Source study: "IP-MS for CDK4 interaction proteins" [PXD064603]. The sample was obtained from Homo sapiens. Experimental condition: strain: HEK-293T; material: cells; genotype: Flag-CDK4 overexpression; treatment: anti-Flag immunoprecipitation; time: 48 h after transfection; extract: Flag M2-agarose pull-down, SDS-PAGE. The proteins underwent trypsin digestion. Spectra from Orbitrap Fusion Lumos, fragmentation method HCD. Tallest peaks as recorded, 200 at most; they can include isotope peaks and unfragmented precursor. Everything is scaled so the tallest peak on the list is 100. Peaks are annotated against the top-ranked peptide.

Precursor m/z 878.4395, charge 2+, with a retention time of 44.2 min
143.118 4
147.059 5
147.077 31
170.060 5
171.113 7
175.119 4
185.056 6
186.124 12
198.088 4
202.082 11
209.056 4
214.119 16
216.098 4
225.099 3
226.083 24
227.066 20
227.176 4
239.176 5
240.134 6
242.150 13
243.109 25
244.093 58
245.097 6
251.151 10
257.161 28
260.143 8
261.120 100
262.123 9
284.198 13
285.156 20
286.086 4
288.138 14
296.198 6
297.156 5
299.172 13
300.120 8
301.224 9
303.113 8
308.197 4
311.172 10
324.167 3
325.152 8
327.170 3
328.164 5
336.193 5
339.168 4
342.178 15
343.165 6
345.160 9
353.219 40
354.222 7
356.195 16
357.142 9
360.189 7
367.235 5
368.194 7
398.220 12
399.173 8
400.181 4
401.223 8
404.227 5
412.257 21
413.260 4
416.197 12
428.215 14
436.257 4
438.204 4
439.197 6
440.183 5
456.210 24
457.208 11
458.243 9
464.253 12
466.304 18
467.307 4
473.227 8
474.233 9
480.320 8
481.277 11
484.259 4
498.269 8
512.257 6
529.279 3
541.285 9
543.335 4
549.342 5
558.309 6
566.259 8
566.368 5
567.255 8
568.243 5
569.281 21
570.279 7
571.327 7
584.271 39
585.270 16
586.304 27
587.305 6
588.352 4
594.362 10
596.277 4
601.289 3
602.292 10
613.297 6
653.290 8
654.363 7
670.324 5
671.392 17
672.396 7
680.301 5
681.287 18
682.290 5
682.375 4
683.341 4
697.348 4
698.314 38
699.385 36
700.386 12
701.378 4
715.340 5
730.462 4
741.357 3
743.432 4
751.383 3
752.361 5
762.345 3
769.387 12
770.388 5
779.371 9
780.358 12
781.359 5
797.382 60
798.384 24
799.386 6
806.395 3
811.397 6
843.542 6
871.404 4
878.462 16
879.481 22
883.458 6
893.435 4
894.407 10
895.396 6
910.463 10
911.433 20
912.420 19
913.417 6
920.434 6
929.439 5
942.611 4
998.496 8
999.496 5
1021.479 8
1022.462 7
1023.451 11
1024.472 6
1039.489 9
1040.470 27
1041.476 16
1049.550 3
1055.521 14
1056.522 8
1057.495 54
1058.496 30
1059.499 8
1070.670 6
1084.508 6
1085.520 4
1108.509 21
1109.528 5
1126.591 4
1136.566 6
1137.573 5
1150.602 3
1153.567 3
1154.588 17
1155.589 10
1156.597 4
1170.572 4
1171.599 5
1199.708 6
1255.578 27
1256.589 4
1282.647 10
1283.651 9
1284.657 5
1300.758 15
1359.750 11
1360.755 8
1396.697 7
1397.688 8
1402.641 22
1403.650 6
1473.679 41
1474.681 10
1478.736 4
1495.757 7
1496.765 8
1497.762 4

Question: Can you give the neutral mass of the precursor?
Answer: Multiplying (m/z − 1.00728) by 2 gives a neutral mass of 1754.864 Da.

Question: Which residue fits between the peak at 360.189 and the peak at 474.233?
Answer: The interval measures 114.044 and matches asparagine (N), residue mass 114.043.

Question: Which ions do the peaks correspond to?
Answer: y2 261.120, y2-NH3 244.093, y10 1057.495, internal PSDGVQ 584.271, b6 699.385, y1 147.077, y10 isotope 1058.496, b5 586.304, y10-NH3 1040.470, y2-H2O 243.109, internal PSDGV 456.210, b5-NH3 569.281, b4 412.257, internal GVQ 285.156, a6 671.392, b11 1154.588, y10-NH3 isotope 1041.476, internal PSDGVQ isotope 585.270, y3-H2O 342.178, b10 1055.521, internal GLQ 299.172, b3 284.198, b6 isotope 700.386, internal LQC(pam) 416.197, b11 isotope 1155.589, y5 602.292, b12 1282.647, y4 474.233, y10-H2O 1039.489, y2 isotope 262.123, internal PSDG 357.142, b12 isotope 1283.651, y10 2nd isotope 1059.499, internal PSD 300.120, b10 isotope 1056.522, b9 998.496, b14 isotope 1496.765, y3 360.189, a6 isotope 672.396, b5-NH3 isotope 570.279, b2 171.113, b14 1495.757, b13 1396.697, a5 558.309, b11-H2O 1136.566, b5 isotope 587.305, y3-NH3 343.165, y2-NH3 isotope 245.097, b11-H2O isotope 1137.573, b9 isotope 999.496, internal NVN 328.164, b12 2nd isotope 1284.657, b4 isotope 413.260, b14-NH3 1478.736, y11 1170.572, b11 2nd isotope 1156.597, b14 2nd isotope 1497.762, internal DGVQ 400.181, a11 1126.591, a2 143.118, internal LQC(pam)L 529.279, y7-NH3 741.357

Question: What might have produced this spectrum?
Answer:
1. LGLQC(pam)LPSDGVQNVNQ (prob. 0.90)

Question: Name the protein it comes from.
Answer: Reduced folate transporter (SLC19A1, P41440), residues 576 to 591.

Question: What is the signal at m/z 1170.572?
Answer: You are looking at y11 at m/z 1170.572, which corresponds to the last 11 residues (LPSDGVQNVNQ), charge 1+.